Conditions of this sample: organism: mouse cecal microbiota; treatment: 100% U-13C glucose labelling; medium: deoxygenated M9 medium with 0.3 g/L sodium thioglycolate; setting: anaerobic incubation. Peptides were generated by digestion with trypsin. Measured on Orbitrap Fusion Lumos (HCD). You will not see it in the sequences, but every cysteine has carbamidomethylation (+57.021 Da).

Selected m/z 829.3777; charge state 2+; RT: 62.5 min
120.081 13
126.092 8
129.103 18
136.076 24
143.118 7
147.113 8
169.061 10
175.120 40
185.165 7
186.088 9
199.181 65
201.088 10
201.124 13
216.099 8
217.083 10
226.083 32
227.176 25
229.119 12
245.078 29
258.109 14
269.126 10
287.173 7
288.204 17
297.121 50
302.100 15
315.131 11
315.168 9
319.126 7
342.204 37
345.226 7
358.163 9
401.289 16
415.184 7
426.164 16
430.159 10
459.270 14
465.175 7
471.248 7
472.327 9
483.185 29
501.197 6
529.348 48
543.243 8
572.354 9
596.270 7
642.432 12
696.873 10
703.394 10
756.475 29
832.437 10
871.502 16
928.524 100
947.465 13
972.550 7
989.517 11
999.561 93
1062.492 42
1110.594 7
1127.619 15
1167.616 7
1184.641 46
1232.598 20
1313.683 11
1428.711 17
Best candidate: AN[Ammonia-loss]GAEGIDDEMINGIR
Posterior probability: 0.65
Competing matches: -
Observed mass: 1656.741 Da
Peak assignments: y1 (175.120); y2 (288.204); y3 (345.226); y4 (459.270); y5 (572.354); y6 (703.394); y7 (832.437); y8 (947.465); y9 (1062.492); y11 (1232.598); b2 (169.061); b3 (226.083); b4 (297.121); b5 (426.164); b6 (483.185); b7 (596.270); b6-H2O (465.175); a4 (269.126); GAE internal (258.109); GAEG internal (315.131); EGID internal (415.184)